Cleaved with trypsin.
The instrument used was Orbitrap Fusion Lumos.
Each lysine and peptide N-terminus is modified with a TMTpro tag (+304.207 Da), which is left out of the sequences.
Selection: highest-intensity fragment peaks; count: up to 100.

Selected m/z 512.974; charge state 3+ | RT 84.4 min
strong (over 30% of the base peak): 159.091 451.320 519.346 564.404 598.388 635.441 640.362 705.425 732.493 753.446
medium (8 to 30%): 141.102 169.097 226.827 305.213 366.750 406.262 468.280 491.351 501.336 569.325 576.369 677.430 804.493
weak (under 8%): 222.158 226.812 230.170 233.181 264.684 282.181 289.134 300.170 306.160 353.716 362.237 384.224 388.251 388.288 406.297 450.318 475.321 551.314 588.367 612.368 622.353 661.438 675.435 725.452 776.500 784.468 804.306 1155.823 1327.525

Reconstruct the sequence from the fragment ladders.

The precursor m/z of 512.974 at charge 3+ translates to a neutral mass of 1535.900 Da.

y series from the C-terminal end, starting value H2O + H+ (19.018):
y1 451.320: +432.302 = K(+304.21)
y2 598.388: +147.068 = F
y3 784.468: +186.080 = W
Beyond the last y ion, up to the whole peptide (MH+): 752.44 = a gap of unknown composition

b series, read from the N-terminus, starting from a proton (1.007):
b1 468.280: +467.273 = Y with the terminal +304.21
b2 569.325: +101.045 = T
b3 640.362: +71.037 = A
b4 753.446: +113.084 = L/I
The gap from the last b ion to the whole peptide (MH+, less water) is 765.45, which corresponds to a gap of unknown composition

The sequence assigned to this spectrum is YTALWFK, and its computed mass is 1535.900 Da. The masses do not tell L from I, so that choice is not read from the ladders.

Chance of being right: 99%
Explained peaks:
* 159.091 = Imm-W
* 305.213 = cleaved tag
* 384.224 = y3-NH3 2+
* 451.320 = y1
* 468.280 = b1
* 551.314 = b2-H2O
* 569.325 = b2
* 598.388 = y2
* 612.368 = a3
* 622.353 = b3-H2O
* 640.362 = b3
* 725.452 = a4
* 753.446 = b4
* 784.468 = y3
Probable co-eluting peptide: TLWVPALK [z=3] - b2 519.346, y2 564.404, y3 635.441, b3 705.425, y4 732.493, b4 804.493